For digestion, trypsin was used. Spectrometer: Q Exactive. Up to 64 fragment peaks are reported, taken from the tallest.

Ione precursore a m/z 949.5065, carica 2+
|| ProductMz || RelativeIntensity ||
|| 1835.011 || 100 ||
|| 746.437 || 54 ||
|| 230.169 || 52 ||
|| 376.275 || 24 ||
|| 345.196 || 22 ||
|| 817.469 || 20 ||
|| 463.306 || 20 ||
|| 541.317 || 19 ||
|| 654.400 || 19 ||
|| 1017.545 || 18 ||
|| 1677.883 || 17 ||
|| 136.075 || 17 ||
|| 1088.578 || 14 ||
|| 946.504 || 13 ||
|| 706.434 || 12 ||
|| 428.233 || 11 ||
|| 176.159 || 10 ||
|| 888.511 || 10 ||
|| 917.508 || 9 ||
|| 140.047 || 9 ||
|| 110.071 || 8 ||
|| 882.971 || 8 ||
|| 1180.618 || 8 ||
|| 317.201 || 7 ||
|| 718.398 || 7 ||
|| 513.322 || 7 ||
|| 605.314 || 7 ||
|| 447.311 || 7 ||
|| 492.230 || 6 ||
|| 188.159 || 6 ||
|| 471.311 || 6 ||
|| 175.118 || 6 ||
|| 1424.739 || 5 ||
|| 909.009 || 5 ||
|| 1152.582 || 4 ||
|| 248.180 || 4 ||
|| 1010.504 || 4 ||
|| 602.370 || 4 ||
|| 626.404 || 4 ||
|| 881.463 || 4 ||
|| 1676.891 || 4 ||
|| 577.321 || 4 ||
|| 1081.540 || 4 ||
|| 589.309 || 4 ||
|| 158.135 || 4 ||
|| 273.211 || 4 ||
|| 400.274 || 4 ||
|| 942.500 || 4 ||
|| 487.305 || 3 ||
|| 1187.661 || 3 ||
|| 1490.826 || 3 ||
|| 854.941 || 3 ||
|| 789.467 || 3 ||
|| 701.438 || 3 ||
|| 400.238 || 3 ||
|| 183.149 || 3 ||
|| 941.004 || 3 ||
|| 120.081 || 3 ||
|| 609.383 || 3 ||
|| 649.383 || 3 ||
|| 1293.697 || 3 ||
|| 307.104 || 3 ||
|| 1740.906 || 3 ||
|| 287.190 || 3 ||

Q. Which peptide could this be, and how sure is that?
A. {"[+229.1629]-DM[+15.9949]LLYEAAPWSK[+229.1629]": "secure, 99%"}

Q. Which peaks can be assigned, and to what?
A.
746.437: y4
230.169: cleaved tag
376.275: y1
345.196: b1
817.469: y5
463.306: y2
541.317: b3-CH4SO
654.400: b4-CH4SO
1017.545: y7
136.075: immonium Y
1088.578: b8-CH4SO
946.504: b6-CH4SO
428.233: b2-CH4SO
888.511: y6
917.508: p-CH4SO²⁺
1180.618: y8
317.201: a1
718.398: b4
605.314: b3
492.230: b2
1152.582: b8
1010.504: b6
881.463: b5
577.321: a3
1081.540: b7
649.383: y3
1293.697: y9